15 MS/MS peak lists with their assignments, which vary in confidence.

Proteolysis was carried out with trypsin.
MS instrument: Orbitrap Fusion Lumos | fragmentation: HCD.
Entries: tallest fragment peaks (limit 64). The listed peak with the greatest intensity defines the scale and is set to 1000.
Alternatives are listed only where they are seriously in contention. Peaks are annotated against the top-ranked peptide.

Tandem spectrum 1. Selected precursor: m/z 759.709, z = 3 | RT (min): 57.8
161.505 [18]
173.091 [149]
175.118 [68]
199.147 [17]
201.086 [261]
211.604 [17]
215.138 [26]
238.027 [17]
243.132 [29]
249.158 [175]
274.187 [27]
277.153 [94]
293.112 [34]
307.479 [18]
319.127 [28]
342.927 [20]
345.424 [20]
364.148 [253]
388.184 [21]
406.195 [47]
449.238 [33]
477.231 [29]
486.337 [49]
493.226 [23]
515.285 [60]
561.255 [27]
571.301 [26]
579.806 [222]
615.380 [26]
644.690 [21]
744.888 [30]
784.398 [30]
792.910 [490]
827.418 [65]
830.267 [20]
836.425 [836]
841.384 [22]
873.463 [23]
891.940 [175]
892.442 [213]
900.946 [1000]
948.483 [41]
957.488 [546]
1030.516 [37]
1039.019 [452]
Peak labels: 173.091 a2, 175.118 y1, 201.086 b2, 215.138 int TI, 243.132 int LE, 249.158 int YL-28, 274.187 y2, 277.153 int YL, 293.112 int EY, 364.148 b3, 388.184 int EYL-18, 406.195 int EYL, 449.238 a4, 477.231 b4, 486.337 y4, 493.226 int YLES, 515.285 y8^2, 579.806 y9^2, 615.380 y5, 784.398 y13-17^2, 792.910 y13^2, 827.418 y14-18^2, 836.425 y14^2, 873.463 y7, 891.940 y15-18^2, 892.442 y15-17^2, 900.946 y15^2, 948.483 y16-18^2, 957.488 y16^2, 1039.019 y17^2
Likeliest peptide: AEYLESPTIDEREQ[Deamidated]EVLVR, highly likely
Modified residues: deamidation on Q14 | Elemental formula: C98H157N25O37 | Monoisotopic mass: 2276.1172 Da | Matched intensity: 94%

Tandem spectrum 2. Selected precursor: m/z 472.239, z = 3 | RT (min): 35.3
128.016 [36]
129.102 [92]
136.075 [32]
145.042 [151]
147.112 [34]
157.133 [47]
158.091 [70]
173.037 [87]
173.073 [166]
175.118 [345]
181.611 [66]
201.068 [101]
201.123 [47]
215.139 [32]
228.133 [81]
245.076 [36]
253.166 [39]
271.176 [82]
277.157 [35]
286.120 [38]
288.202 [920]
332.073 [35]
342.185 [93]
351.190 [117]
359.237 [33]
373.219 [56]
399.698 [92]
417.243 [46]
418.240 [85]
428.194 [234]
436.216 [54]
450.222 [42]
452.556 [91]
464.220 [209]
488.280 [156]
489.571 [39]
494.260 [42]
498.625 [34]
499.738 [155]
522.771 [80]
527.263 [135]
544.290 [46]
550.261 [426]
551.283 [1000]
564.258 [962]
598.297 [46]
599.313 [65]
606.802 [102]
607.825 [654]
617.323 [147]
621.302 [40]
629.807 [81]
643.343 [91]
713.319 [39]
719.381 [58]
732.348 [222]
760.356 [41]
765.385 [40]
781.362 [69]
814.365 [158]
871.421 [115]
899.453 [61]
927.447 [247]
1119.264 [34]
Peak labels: no assignments
Likeliest peptide: no reliable match

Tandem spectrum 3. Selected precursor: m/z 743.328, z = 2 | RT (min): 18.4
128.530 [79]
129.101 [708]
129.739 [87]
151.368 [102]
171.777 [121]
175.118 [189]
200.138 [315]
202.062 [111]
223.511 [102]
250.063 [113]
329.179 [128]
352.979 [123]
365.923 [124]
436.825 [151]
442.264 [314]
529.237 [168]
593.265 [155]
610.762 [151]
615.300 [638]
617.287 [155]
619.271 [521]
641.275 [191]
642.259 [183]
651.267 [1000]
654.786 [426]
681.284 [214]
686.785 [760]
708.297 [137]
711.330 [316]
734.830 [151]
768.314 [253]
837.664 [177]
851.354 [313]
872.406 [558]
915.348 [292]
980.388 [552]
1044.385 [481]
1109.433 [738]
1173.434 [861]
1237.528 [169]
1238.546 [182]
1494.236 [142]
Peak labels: 175.118 y1, 329.179 int AKE, 442.264 b4, 619.271 y10-64^2, 642.259 y10-18^2, 651.267 y10^2, 654.786 y11-64^2, 686.785 y11^2, 711.330 prec-64^2, 768.314 y6, 851.354 y7-64, 872.406 b8-18, 915.348 y7, 980.388 y8-64, 1044.385 y8, 1109.433 y9-64, 1173.434 y9, 1237.528 y10-64
Likeliest peptide: IAKEEM[Oxidation]ATEM[Dioxidation]ER, highly likely
Modified residues: oxidation on M6 and dioxidation on M10 | Elemental formula: C58H100N16O25S2 | Monoisotopic mass: 1484.6487 Da | Matched intensity: 64%

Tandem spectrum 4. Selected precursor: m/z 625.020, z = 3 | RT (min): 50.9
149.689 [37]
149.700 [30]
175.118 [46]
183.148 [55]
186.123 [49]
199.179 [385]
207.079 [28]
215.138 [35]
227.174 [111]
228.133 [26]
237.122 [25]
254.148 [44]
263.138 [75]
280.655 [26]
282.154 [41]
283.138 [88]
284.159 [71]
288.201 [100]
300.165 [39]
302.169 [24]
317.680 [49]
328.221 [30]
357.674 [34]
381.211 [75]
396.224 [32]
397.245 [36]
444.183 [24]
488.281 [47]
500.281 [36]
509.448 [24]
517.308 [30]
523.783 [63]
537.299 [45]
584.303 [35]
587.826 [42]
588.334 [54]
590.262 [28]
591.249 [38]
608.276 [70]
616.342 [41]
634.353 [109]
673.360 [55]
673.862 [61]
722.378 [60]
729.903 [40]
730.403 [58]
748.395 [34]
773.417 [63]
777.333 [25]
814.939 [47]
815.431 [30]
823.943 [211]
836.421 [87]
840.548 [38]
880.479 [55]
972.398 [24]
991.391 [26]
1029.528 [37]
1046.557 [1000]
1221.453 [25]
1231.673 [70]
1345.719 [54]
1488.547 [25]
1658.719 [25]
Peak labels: 175.118 y1, 186.123 int GK, 199.179 a2, 215.138 int IT, 227.174 b2, 228.133 int LN, 284.159 int ITS-18, 288.201 y2, 300.165 int NGK, 302.169 int ITS, 328.221 b3, 397.245 b4-18, 488.281 y4, 523.783 y9^2, 587.826 y10^2, 616.342 y11^2, 673.360 y12^2, 673.862 y12^2 iso1, 722.378 y6, 729.903 y13^2, 730.403 y13^2 iso1, 773.417 y14^2, 814.939 y15-18^2, 815.431 y15-17^2, 823.943 y15^2, 836.421 y7, 880.479 y16^2, 1029.528 y9-17, 1046.557 y9, 1231.673 y11, 1345.719 y12
Likeliest peptide: IITSLNGKPLNSFAELR, almost certain
Modified residues: none | Elemental formula: C84H141N23O25 | Monoisotopic mass: 1872.0469 Da | Matched intensity: 69%

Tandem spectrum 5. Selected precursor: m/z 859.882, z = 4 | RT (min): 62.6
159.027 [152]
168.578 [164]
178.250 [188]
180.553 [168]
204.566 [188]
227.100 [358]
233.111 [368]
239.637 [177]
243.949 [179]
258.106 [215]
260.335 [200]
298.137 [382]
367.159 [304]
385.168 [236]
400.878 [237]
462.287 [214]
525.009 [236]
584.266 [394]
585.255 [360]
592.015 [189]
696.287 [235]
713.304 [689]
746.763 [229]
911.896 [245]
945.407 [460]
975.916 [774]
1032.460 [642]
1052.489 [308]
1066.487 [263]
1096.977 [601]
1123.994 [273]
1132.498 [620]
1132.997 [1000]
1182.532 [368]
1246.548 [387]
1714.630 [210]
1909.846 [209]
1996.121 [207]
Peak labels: 227.100 int PE, 233.111 y2, 258.106 int EQ, 298.137 int APE, 367.159 b4-18, 385.168 b4, 584.266 b6, 945.407 y9, 975.916 b17^2, 1032.460 b18^2, 1052.489 b10, 1096.977 b19^2, 1123.994 b20-17^2, 1132.498 b20^2, 1132.997 b20^2 iso1, 1246.548 b22^2
Likeliest peptide: TPEGQAPEEIIM[Oxidation]DQHEEIEAVEPEASAEQVD, more likely than not; TPEGQAPEEIIMDQH[Oxidation]EEIEAVEPEASAEQVD, less likely
The peaks do not settle the modification site.

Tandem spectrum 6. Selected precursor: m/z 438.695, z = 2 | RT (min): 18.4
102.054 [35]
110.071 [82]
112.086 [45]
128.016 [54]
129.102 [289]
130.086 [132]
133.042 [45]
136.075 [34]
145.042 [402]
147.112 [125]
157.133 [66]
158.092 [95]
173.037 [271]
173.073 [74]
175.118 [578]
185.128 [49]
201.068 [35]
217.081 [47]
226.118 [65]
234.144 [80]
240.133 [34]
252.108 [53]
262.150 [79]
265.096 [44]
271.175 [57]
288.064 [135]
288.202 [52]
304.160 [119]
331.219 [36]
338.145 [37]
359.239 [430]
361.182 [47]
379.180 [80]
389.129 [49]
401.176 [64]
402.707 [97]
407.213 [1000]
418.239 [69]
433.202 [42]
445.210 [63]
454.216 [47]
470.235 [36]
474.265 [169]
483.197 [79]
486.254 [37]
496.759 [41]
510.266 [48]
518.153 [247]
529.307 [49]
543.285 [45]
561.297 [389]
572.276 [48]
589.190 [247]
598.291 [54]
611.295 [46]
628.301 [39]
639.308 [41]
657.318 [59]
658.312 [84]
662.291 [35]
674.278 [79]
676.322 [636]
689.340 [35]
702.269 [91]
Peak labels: no assignments
Likeliest peptide: no peptide assigned

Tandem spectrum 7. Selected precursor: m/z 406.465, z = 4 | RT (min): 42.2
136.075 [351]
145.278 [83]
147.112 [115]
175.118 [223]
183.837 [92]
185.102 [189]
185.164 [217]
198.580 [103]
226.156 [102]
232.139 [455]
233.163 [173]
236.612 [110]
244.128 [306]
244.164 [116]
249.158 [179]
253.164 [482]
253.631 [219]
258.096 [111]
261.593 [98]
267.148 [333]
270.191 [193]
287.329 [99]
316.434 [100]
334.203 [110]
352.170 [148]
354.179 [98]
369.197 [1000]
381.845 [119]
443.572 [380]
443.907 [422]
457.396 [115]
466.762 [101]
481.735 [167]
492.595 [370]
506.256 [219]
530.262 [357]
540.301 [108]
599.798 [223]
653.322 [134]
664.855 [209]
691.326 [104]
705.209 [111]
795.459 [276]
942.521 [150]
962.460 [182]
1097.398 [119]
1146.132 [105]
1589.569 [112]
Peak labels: 175.118 y1, 185.102 y3^2, 232.139 y2, 253.631 y4^2, 267.148 a2, 270.191 int LR, 352.170 y3-17, 369.197 y3, 443.572 y11^3, 443.907 y11^3 iso1, 481.735 y8^2, 492.595 y12^3, 506.256 y4, 530.262 y9^2, 599.798 y10-17^2, 653.322 y5, 664.855 y11^2, 691.326 int PGVH[Oxidation]FH, 962.460 y8
Likeliest peptide: FFLRPGVH[Oxidation]FHHGR, about even; FFLRP[Oxidation]GVHFHHGR, less likely
The peaks do not settle the modification site.

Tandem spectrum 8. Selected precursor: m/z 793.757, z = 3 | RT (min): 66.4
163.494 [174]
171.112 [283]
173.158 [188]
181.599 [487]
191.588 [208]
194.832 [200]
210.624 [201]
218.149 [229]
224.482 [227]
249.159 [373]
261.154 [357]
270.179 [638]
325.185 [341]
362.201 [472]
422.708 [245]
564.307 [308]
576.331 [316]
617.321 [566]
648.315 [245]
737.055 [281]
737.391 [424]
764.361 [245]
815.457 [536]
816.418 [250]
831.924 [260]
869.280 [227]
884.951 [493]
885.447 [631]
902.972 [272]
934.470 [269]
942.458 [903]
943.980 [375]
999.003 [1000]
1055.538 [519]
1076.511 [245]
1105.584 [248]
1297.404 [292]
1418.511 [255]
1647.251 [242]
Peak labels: 171.112 b2, 261.154 y3, 270.179 b3, 362.201 y4, 576.331 y6, 737.055 y21^3, 737.391 y21^3 iso1, 816.418 y16^2, 884.951 y17^2, 885.447 y17^2 iso1, 942.458 y18^2, 943.980 b18-18^2, 999.003 y19^2, 1055.538 y20^2
Likeliest peptide: GIVLLDHAERD[Dehydrated]GLDGFITITGGK, less likely; GIVLLDHAERDGLD[Dehydrated]GFITITGGK, less likely; GIVLLDHAE[Dehydrated]RDGLDGFITITGGK, less likely
The peaks do not settle the modification site.

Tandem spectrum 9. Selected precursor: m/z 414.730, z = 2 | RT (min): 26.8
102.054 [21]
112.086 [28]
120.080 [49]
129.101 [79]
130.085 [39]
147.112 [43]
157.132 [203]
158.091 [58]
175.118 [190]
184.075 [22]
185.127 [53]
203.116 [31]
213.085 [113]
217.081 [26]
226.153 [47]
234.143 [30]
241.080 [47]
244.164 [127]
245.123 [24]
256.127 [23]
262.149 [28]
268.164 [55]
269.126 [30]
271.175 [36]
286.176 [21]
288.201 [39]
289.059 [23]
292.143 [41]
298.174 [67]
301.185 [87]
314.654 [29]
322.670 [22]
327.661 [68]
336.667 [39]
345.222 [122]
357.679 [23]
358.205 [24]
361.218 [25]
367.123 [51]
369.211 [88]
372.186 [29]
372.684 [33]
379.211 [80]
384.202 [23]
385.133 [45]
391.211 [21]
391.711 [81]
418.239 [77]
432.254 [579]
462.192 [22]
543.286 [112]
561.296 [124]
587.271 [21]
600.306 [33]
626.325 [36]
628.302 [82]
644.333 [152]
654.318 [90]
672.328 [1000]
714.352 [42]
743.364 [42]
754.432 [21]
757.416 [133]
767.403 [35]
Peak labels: 102.054 imm E, 112.086 imm R-17, 157.132 a2, 158.091 y1-17, 175.118 y1, 185.127 b2, 268.164 b3, 271.175 y2-17, 288.201 y2, 322.670 y6^2, 345.222 y3, 379.211 y7^2, 432.254 y4, 543.286 y5-18, 561.296 y5, 626.325 y6-18, 644.333 y6, 757.416 y7
Likeliest peptide: AIT[Dehydrated]ESGLR, more likely than not; AITE[Dehydrated]SGLR, less likely
The peaks do not settle the modification site.

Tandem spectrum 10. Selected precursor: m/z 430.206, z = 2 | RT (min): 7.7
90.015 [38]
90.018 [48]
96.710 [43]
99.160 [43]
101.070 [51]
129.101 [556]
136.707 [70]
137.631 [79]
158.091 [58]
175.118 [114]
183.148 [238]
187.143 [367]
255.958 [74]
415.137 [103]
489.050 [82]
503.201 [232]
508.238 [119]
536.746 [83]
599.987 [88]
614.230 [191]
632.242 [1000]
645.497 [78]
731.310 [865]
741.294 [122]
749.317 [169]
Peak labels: 158.091 y1-17, 175.118 y1, 415.137 y3-17, 503.201 y4, 508.238 b5-17, 614.230 y5-18, 632.242 y5, 731.310 y6
Likeliest peptide: KVEAD[Dehydrated]C[Carbamidomethyl]R, highly likely
Modified residues: dehydration on D5 and carbamidomethylation on C6 | Elemental formula: C34H58N12O12S | Monoisotopic mass: 858.4018 Da | Matched intensity: 55%

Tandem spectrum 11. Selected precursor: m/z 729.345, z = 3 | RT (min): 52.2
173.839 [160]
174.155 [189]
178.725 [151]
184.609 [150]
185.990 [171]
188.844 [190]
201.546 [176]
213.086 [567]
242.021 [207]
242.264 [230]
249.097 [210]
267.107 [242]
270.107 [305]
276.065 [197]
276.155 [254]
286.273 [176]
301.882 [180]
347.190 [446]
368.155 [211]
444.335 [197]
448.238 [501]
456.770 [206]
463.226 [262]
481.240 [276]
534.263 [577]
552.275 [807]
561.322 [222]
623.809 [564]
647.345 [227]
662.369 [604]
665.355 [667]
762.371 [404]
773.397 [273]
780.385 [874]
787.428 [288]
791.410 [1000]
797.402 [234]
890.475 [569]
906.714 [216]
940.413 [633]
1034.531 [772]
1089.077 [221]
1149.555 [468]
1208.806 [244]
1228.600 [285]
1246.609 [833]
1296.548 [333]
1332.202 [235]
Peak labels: 213.086 int PD, 249.097 b2-18, 267.107 b2, 270.107 int PDG, 276.065 int DC[Carbamidomethyl], 276.155 y2, 347.190 y3, 368.155 b3, 448.238 y4, 463.226 b4-18, 481.240 b4, 534.263 b5-18, 552.275 b5, 561.322 y5, 623.809 y12^2, 647.345 b6-18, 662.369 y6, 665.355 b6, 762.371 b7-18, 773.397 y7-18, 780.385 b7, 791.410 y7, 890.475 y8, 940.413 b8, 1034.531 y10, 1149.555 y11, 1228.600 y12-18, 1246.609 y12, 1296.548 b12
Likeliest peptide: EHTLALDC[Carbamidomethyl]PDGSVETLTAEK, almost certain
Modified residues: carbamidomethylation on C8 | Elemental formula: C91H148N24O36S | Monoisotopic mass: 2185.0209 Da | Matched intensity: 78%

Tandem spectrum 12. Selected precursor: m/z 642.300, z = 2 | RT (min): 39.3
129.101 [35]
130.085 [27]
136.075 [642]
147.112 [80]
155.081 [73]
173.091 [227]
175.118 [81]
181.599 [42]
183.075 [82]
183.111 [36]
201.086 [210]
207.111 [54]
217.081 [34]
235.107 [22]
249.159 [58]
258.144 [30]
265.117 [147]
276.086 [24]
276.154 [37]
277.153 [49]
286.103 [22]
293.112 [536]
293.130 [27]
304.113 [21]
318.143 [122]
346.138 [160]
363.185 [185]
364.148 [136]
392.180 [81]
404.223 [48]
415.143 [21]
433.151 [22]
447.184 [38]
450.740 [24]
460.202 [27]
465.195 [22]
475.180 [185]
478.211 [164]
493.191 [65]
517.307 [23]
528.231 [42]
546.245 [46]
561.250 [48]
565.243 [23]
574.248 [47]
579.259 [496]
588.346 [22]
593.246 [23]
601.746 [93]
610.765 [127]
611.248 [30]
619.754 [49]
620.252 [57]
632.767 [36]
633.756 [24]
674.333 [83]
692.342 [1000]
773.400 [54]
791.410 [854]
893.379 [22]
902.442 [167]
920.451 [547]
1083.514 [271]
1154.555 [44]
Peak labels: 129.101 y1-18, 130.085 y1-17, 136.075 imm Y, 147.112 y1, 173.091 a2, 183.075 b2-18, 201.086 b2, 207.111 int AY-28, 217.081 int TD, 235.107 int AY, 258.144 y2-18, 265.117 int YE-28, 276.154 y2, 286.103 int TDS-18, 293.112 int YE, 304.113 int TDS, 346.138 b3-18, 363.185 y3, 364.148 b3, 392.180 int YEV, 433.151 int TDSQ[Deamidated], 460.202 y4-18, 465.195 a4, 475.180 b4-18, 478.211 y4, 493.191 b4, 561.250 y5-18, 574.248 b5-18, 579.259 y5, 674.333 y6-18, 692.342 y6, 773.400 y7-18, 791.410 y7, 902.442 y8-18, 920.451 y8, 1083.514 y9, 1154.555 y10
Likeliest peptide: EAYEVLTDSQ[Deamidated]K, almost certain
Modified residues: deamidation on Q10 | Elemental formula: C55H86N12O23 | Monoisotopic mass: 1282.5929 Da | Matched intensity: 84%

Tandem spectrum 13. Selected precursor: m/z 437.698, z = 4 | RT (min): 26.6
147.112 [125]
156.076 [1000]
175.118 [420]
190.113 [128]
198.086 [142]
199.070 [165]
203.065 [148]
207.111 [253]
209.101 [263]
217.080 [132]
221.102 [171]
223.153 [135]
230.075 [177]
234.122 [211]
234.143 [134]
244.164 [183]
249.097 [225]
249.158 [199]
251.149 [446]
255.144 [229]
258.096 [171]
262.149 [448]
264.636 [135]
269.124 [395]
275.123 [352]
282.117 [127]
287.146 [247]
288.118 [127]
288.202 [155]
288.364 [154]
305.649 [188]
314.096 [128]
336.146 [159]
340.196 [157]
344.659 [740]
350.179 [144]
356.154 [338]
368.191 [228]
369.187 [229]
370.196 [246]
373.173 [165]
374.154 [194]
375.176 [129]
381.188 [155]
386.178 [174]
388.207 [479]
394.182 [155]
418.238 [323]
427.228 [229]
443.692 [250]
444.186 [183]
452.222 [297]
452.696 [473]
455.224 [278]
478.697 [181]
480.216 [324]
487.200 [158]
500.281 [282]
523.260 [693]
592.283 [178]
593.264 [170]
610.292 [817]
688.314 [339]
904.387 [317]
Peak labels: 156.076 y1, 198.086 int T[Dehydrated]N, 199.070 int DT-18, 203.065 int DS, 209.101 int HA, 217.080 int DT, 223.153 a2, 230.075 int ND, 251.149 b2, 255.144 y2, 269.124 int AT[Dehydrated]N, 275.123 int HH, 287.146 b5^2, 305.649 y6^2, 336.146 b6-17^2, 344.659 b6^2, 356.154 int SAT[Dehydrated]N, 368.191 int AT[Dehydrated]NV, 369.187 y3, 370.196 b3-18, 386.178 b7-18^2, 388.207 b3, 443.692 b8-18^2, 444.186 b8-17^2, 452.222 y4, 452.696 b8^2, 480.216 y9^2, 523.260 y5, 592.283 y6-18, 593.264 y6-17, 610.292 y6, 688.314 b6, 904.387 b8
Likeliest peptide: LHHANDTDSFSAT[Dehydrated]NVH, highly likely
Modified residues: dehydration on T13 | Elemental formula: C74H106N24O26 | Monoisotopic mass: 1746.7710 Da | Matched intensity: 64%

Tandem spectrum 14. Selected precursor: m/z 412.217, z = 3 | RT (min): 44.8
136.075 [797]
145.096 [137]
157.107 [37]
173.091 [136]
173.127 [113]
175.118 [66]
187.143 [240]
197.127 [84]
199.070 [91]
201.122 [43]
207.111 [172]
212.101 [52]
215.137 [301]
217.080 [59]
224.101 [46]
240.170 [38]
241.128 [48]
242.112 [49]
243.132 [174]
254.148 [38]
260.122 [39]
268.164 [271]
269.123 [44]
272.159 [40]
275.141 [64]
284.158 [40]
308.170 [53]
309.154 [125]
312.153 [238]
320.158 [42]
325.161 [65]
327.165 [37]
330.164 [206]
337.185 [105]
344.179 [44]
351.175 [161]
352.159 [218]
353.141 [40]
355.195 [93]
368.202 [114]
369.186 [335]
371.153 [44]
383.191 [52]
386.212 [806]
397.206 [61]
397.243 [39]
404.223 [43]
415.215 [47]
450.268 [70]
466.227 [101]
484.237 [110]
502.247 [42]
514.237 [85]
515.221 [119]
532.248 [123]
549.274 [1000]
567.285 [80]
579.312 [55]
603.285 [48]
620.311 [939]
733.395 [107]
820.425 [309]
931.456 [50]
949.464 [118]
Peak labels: no assignments
Likeliest peptide: not identified

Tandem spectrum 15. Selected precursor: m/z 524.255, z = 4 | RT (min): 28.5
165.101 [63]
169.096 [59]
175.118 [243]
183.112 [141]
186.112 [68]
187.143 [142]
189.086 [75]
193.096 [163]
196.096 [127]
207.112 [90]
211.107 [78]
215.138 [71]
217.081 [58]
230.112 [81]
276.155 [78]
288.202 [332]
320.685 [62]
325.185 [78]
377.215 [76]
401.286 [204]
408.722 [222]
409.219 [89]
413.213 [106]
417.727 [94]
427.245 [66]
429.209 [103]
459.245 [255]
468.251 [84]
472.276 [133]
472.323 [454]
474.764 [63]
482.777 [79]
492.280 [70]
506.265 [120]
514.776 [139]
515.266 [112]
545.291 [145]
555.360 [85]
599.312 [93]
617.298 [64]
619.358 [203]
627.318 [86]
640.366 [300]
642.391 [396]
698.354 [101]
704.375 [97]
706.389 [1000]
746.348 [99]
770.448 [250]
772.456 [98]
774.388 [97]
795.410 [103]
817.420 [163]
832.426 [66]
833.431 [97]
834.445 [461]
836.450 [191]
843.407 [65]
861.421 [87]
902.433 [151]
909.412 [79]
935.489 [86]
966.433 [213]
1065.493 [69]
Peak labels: 207.112 y3^2, 276.155 y2, 413.213 y3, 599.312 y5, 617.298 y11^2, 746.348 y6, 774.388 b8, 843.407 b9-18, 861.421 b9, 902.433 y8-64, 909.412 y7, 966.433 y8, 1065.493 y9
Likeliest peptide: YAGRPASASPAVGYM[Oxidation]SVHQ[Deamidated]K, highly likely
Modified residues: oxidation on M15 and deamidation on Q19 | Elemental formula: C91H140N26O29S | Monoisotopic mass: 2093.0000 Da | Matched intensity: 14%